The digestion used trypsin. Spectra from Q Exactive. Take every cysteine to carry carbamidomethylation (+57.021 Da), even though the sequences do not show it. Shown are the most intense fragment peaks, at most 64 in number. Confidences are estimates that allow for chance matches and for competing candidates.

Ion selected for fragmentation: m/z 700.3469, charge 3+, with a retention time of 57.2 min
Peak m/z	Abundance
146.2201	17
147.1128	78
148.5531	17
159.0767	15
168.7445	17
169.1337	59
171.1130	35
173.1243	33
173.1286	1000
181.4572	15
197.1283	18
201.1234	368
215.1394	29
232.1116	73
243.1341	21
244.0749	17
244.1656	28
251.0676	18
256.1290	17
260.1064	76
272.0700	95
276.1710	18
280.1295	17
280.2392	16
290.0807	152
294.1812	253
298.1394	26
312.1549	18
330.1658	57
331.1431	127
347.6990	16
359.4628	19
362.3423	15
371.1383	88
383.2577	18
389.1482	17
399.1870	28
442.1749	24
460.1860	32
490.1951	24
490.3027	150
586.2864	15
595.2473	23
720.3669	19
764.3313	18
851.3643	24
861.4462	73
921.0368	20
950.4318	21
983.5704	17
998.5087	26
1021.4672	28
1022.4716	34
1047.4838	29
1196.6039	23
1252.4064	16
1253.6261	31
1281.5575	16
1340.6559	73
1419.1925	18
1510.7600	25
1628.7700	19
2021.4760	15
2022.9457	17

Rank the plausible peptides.
SLECVAVSGPTHDQQPVFK [99%]

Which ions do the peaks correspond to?
147.1128: y1
171.1130: int VA
173.1286: a2
197.1283: y3++
201.1234: b2
215.1394: int LE-CO
232.1116: int CV-CO
243.1341: int LE
256.1290: int GPT
260.1064: int CV
272.0700: int EC-H2O
276.1710: y2-H2O
290.0807: int EC
294.1812: y2
312.1549: b3-H2O
330.1658: b3
331.1431: int CVA
371.1383: int ECV-H2O
389.1482: int ECV
460.1860: int ECVA
490.1951: b4
490.3027: y4
720.3669: y13++
861.4462: y7
998.5087: y8
1196.6039: y10
1253.6261: y11
1340.6559: y12
1510.7600: y14